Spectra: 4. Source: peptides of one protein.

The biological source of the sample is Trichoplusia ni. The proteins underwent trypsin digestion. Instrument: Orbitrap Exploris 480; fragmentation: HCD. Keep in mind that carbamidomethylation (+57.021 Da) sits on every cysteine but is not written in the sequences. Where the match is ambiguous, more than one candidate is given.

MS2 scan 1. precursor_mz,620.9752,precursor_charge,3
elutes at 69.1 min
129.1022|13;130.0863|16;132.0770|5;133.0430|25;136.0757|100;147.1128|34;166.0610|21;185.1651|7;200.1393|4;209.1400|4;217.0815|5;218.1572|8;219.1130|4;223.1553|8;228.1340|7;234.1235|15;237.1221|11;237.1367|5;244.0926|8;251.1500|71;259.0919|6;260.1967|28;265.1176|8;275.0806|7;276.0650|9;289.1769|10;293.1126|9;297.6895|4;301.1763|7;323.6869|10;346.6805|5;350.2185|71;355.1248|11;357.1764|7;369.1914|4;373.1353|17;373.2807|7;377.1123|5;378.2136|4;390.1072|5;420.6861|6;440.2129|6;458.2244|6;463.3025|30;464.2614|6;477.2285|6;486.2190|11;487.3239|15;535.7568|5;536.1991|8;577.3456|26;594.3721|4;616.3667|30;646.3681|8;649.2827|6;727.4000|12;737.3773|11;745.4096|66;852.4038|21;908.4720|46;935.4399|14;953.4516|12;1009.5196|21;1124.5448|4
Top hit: IHVINCDTYEENILK (secure)
Ion assignments: y1-H2O = 129.1022, y1-NH3 = 130.0863, imm C(cam) = 133.0430, imm Y = 136.0757, y1 = 147.1128, internal IN-CO = 200.1393, internal HV-CO = 209.1400, internal DT = 217.0815, a2 = 223.1553, internal IN = 228.1340, internal TY-CO = 237.1221, internal HV = 237.1367, internal EN = 244.0926, b2 = 251.1500, internal EE = 259.0919, y2 = 260.1967, internal TY = 265.1176, internal NC = 275.0806, internal CD = 276.0650, b5++ = 289.1769, internal YE = 293.1126, b3 = 350.2185, internal EEN-H2O = 355.1248, internal ENI = 357.1764, b6++ = 369.1914, internal EEN = 373.1353, y3 = 373.2807, internal CDT = 377.1123, internal NCD = 390.1072, b4 = 463.3025, internal HVIN = 464.2614, b8++ = 477.2285, internal EENI = 486.2190, y4 = 487.3239, internal YEEN = 536.1991, b5 = 577.3456, y5 = 616.3667, y6-H2O = 727.4000, b6 = 737.3773, y6 = 745.4096, b7 = 852.4038, y7 = 908.4720, b8-H2O = 935.4399, b8 = 953.4516, y8 = 1009.5196, y9 = 1124.5448

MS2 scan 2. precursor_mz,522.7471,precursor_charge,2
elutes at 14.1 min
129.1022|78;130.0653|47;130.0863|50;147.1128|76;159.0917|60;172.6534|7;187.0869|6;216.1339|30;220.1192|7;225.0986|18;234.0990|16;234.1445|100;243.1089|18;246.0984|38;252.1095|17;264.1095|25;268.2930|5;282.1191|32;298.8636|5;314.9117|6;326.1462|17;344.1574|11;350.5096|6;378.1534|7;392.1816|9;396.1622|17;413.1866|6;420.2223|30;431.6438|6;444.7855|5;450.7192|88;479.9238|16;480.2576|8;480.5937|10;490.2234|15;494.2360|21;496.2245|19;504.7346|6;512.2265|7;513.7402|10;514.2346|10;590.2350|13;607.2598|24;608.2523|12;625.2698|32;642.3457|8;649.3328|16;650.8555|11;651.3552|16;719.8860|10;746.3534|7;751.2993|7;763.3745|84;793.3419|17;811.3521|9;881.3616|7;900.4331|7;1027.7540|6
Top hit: GSHNQTWSK (secure)
Ion assignments: y1-H2O = 129.1022, y1-NH3 = 130.0863, y1 = 147.1128, imm W = 159.0917, y2-H2O = 216.1339, internal SH = 225.0986, y2 = 234.1445, internal NQ = 243.1089, internal HN = 252.1095, b3-H2O = 264.1095, b3 = 282.1191, internal NQT-H2O = 326.1462, internal NQT = 344.1574, b4-H2O = 378.1534, b4 = 396.1622, y3 = 420.2223, y7++ = 450.7192, y8++ = 494.2360, p-H2O++ = 513.7402, p-NH3++ = 514.2346, b6-H2O = 607.2598, b6 = 625.2698, y5 = 649.3328, y6-NH3 = 746.3534, y6 = 763.3745, b7-H2O = 793.3419, b7 = 811.3521, b8-NH3 = 881.3616, y7 = 900.4331

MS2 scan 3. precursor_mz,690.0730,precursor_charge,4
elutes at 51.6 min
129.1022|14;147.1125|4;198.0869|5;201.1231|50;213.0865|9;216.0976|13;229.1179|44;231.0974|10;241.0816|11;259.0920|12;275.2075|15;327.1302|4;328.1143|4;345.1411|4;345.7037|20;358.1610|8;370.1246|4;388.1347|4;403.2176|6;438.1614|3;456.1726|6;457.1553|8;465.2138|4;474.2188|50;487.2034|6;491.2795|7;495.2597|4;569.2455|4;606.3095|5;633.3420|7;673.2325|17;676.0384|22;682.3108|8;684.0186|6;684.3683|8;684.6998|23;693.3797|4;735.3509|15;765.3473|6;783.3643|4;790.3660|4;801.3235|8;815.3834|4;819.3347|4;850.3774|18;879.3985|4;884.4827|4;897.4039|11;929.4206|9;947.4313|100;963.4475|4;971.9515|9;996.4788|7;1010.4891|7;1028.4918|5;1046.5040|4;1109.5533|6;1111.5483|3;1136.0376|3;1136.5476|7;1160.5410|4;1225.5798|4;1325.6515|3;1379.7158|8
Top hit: VEEESQLSQTHDLTNVPDEDTDKK (secure)
Ion assignments: y1-H2O = 129.1022, y1 = 147.1125, internal SQ-H2O = 198.0869, a2 = 201.1231, internal PD = 213.0865, internal SQ = 216.0976, b2 = 229.1179, internal EE-CO = 231.0974, internal EE-H2O = 241.0816, internal EE = 259.0920, y2 = 275.2075, internal ESQ-H2O = 327.1302, internal ESQ = 345.1411, b3 = 358.1610, internal EEE-H2O = 370.1246, internal EEE = 388.1347, internal PDED = 457.1553, y8-H2O++ = 465.2138, y8++ = 474.2188, b4 = 487.2034, y4 = 491.2795, y5 = 606.3095, internal PDEDTD = 673.2325, y6 = 735.3509, b14-H2O++ = 790.3660, b7 = 815.3834, y7 = 850.3774, b16-NH3++ = 897.4039, y8-H2O = 929.4206, y8 = 947.4313, y17-NH3++ = 963.4475, y17++ = 971.9515, y18++ = 1028.4918, y9 = 1046.5040, y20++ = 1136.0376, y20++ iso1 = 1136.5476, y10 = 1160.5410

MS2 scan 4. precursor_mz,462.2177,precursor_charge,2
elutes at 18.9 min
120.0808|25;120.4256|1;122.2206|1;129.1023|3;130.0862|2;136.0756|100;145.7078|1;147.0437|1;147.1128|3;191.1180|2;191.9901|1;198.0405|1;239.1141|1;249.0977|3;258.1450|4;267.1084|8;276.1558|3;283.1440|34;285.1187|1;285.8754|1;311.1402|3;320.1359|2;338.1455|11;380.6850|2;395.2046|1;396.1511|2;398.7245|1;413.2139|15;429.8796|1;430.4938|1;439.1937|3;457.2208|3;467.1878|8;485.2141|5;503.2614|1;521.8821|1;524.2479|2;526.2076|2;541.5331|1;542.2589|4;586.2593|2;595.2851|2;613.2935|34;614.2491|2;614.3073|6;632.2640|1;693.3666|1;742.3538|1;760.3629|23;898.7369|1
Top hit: YFAEHEK (secure)
Ion assignments: imm F = 120.0808, y1-H2O = 129.1023, y1-NH3 = 130.0862, imm Y = 136.0756, y1 = 147.1128, internal EH-CO = 239.1141, internal EH-H2O = 249.0977, y2-H2O = 258.1450, internal EH = 267.1084, y2 = 276.1558, a2 = 283.1440, b2 = 311.1402, internal AEH-H2O = 320.1359, internal AEH = 338.1455, y6++ = 380.6850, y3-H2O = 395.2046, internal EHE = 396.1511, y3 = 413.2139, internal AEHE = 467.1878, internal FAEH = 485.2141, y4-H2O = 524.2479, y4 = 542.2589, y5-H2O = 595.2851, y5 = 613.2935, y6-H2O = 742.3538, y6 = 760.3629

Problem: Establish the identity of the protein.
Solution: Biorientation of chromosomes in cell division protein 1-like 1 isoform X1 (LOC113494958, A0A7E5VM79).

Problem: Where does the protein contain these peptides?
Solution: VEEESQLSQTHDLTNVPDEDTDKK (199-222), GSHNQTWSK (631-639), YFAEHEK (973-979), IHVINCDTYEENILK (1006-1020).

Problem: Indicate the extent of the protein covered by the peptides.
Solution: Coverage = 55/1271 residues = 4%.